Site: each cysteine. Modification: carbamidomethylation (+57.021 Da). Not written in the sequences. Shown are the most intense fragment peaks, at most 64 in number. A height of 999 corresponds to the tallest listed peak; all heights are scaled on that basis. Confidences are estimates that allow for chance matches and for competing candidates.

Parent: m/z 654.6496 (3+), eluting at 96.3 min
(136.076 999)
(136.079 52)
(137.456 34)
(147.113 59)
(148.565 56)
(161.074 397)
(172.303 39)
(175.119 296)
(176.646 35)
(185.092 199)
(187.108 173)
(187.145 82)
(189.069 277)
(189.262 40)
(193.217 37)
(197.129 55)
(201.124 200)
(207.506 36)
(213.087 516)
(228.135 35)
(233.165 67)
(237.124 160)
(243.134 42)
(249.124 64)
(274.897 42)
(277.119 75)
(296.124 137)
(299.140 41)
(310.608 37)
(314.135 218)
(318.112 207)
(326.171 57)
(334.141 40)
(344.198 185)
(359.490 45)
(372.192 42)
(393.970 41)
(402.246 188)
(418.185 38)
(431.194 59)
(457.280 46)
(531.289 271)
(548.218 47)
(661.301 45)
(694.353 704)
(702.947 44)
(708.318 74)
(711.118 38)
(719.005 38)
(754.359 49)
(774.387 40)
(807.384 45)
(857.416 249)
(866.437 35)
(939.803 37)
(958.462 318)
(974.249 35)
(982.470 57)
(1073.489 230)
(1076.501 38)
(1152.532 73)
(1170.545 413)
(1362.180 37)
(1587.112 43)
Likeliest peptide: GMEFLTIPDTYYENLR, very strong
PTMs: none
Elemental formula: C89H132N20O28S
Calculated monoisotopic mass: 1960.9241 Da
Error: +1.5 ppm
Share of listed intensity explained: 71%
Bonds covered: 10 of 15
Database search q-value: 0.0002
Neutral mass: 1960.927 Da
Order taken from the database: G1-M2, F4-I7, N14-L15
Fragment ions: immonium Y 136.076, y5 694.353, int. PD 213.087, y9 1170.545, a2 161.074, y7 958.462, y1 175.119, b2 189.069, y4 531.289, y6 857.416, y8 1073.489, int. PDT 314.135, b3 318.112, int. PD-CO 185.092, y3 402.246, int. PDT-H2O 296.124, int. EF 277.119, y9-H2O 1152.532, int. EF-CO 249.124, int. IPD 326.171, b6-H2O 661.301, b7-H2O 774.387, int. NL 228.135

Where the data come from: The digestion used trypsin. The experiment used Q Exactive as its mass spectrometer.